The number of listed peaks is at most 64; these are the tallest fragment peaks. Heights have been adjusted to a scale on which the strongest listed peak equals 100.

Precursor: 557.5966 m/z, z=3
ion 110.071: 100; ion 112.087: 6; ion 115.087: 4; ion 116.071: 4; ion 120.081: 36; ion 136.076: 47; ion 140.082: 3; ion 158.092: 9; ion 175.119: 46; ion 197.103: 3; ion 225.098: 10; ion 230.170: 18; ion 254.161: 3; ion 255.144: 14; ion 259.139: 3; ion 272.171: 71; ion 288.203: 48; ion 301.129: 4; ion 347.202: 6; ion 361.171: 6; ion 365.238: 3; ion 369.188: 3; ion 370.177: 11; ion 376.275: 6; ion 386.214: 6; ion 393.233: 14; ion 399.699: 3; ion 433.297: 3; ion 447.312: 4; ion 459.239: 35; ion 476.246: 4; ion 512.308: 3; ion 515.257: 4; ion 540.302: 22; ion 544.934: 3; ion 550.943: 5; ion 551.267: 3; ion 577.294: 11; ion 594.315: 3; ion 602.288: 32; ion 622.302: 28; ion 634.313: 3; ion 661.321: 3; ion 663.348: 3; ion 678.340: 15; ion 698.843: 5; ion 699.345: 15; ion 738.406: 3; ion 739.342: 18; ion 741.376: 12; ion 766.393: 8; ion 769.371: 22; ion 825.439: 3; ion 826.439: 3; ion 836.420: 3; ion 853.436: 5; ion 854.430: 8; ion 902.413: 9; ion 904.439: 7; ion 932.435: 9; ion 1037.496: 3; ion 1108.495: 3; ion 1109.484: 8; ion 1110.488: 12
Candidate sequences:
  (+229.16)-GGDYFYHSENPR (confidence 99%)
Modified residues: a TMT 6/10/11-plex tag on the N-terminus
Theoretical neutral mass: 1669.7688 Da
Matched intensity: 69%
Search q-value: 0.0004
From protein: Transmembrane protein 43 (TMEM43, E1BUH7)
Location: 221-232
Taxon: Gallus gallus
Order taken from the database: G1-D3
Identified fragments:
ion 110.071: 100 [Imm-H]; ion 112.087: 6 [Imm-R-NH3]; ion 115.087: 4 [n/a]; ion 116.071: 4 [n/a]; ion 120.081: 36 [Imm-F]; ion 136.076: 47 [Imm-Y]; ion 140.082: 3 [n/a]; ion 158.092: 9 [y1-NH3]; ion 175.119: 46 [y1]; ion 197.103: 3 [internal HS-CO]; ion 225.098: 10 [internal HS]; ion 230.170: 18 [whole tag]; ion 254.161: 3 [y2-H2O]; ion 255.144: 14 [y2-NH3]; ion 259.139: 3 [n/a]; ion 272.171: 71 [y2]; ion 288.203: 48 [n/a]; ion 301.129: 4 [internal YH]; ion 347.202: 6 [n/a]; ion 361.171: 6 [y6-H2O(2+)]; ion 365.238: 3 [n/a]; ion 369.188: 3 [y3-NH3]; ion 370.177: 11 [y6(2+)]; ion 376.275: 6 [n/a]; ion 386.214: 6 [y3]; ion 393.233: 14 [n/a]; ion 399.699: 3 [n/a]; ion 433.297: 3 [n/a]; ion 447.312: 4 [n/a]; ion 459.239: 35 [b3]; ion 476.246: 4 [n/a]; ion 512.308: 3 [n/a]; ion 515.257: 4 [y4]; ion 540.302: 22 [n/a]; ion 544.934: 3 [n/a]; ion 550.943: 5 [n/a]; ion 551.267: 3 [n/a]; ion 577.294: 11 [n/a]; ion 594.315: 3 [n/a]; ion 602.288: 32 [y5]; ion 622.302: 28 [b4]; ion 634.313: 3 [n/a]; ion 661.321: 3 [n/a]; ion 663.348: 3 [n/a]; ion 678.340: 15 [n/a]; ion 698.843: 5 [n/a]; ion 699.345: 15 [n/a]; ion 738.406: 3 [n/a]; ion 739.342: 18 [y6]; ion 741.376: 12 [a5]; ion 766.393: 8 [n/a]; ion 769.371: 22 [b5]; ion 825.439: 3 [n/a]; ion 826.439: 3 [n/a]; ion 836.420: 3 [n/a]; ion 853.436: 5 [n/a]; ion 854.430: 8 [n/a]; ion 902.413: 9 [y7]; ion 904.439: 7 [a6]; ion 932.435: 9 [b6]; ion 1037.496: 3 [n/a]; ion 1108.495: 3 [n/a]; ion 1109.484: 8 [n/a]; ion 1110.488: 12 [n/a]

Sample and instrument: Sampled organism(s): Gallus gallus. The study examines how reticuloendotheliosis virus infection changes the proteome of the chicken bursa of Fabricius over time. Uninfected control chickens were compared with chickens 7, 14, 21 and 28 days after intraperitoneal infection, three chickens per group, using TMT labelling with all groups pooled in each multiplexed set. Proteolysis: trypsin. Acquisition: HCD on Q Exactive Plus.